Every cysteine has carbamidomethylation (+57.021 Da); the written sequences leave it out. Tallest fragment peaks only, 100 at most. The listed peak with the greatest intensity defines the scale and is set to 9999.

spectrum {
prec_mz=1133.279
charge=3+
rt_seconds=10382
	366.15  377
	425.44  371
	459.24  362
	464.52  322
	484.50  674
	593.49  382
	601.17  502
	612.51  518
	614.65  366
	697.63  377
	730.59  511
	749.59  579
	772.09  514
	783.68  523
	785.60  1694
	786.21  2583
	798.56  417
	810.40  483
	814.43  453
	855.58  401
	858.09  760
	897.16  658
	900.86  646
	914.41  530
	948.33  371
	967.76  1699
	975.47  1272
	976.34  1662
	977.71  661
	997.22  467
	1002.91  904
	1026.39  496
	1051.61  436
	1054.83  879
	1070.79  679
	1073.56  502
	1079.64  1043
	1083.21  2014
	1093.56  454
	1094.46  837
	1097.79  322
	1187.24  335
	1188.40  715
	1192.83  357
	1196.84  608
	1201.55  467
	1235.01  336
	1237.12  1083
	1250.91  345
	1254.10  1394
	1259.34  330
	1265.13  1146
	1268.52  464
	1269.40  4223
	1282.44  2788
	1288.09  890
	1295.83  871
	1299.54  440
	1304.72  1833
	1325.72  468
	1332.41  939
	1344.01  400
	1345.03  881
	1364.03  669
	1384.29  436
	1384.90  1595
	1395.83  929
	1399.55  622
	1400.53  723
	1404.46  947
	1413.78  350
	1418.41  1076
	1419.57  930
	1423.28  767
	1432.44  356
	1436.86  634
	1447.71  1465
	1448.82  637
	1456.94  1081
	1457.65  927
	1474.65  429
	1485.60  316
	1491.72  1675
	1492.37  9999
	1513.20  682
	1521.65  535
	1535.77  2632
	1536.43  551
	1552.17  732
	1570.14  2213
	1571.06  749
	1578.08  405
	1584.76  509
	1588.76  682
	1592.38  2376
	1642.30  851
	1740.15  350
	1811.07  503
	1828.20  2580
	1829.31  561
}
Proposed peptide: LTISPDYAYGATGHPGIIPPN(+0.98)ATLIFDVELLK
Confidence: 0.75
Alternatives: none
Peak identities:
- y(28)++, 1492.37
- y(24)++, 1269.40
- y(29)++, 1535.77
- y(14)++, 786.21
- b(18), 1828.20
- y(30)++, 1592.38
- b(30)++, 1570.14
- y(25)++, 1304.72
- y(18)++, 976.34
- b(14), 1447.71
- y(13)-NH3, 1456.94
- b(20)-H2O++, 1002.91
- y(25)-H2O++, 1295.83
- b(17)++, 858.09
- b(27)++, 1399.55
- b(18) isotope, 1829.31
- b(25)++, 1268.52

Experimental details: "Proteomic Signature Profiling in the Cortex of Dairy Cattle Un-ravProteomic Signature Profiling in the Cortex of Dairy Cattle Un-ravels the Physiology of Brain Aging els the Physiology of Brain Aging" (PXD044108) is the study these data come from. The sample originates from Bos taurus. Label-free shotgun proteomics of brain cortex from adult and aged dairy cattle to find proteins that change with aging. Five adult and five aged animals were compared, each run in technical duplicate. Conditions of this sample: material: brain cortex; health: healthy; treatment: aged (16-24 years). Protease for the digest: trypsin. Instrument: LTQ Orbitrap; fragmentation: CID. MS2 resolution: low (0.5 m/z tolerance).